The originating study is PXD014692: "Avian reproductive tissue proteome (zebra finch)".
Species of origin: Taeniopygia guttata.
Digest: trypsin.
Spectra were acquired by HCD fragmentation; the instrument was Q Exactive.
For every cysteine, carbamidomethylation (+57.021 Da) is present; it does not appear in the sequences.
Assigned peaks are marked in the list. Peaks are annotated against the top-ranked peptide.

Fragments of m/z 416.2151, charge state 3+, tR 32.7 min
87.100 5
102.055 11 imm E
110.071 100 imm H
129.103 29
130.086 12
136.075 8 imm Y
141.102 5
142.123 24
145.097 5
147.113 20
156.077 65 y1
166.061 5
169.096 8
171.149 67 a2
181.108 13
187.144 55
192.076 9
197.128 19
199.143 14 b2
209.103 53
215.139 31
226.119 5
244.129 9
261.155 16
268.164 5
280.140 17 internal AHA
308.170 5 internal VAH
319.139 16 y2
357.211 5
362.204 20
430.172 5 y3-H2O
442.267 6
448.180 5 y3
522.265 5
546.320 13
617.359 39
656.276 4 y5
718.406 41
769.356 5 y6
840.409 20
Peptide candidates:
  VVAHALAHEYH, secure, 99%
Chemical formula: C57H83N17O15
Bond coverage: 6 of 10
Measured neutral mass: 1245.623 Da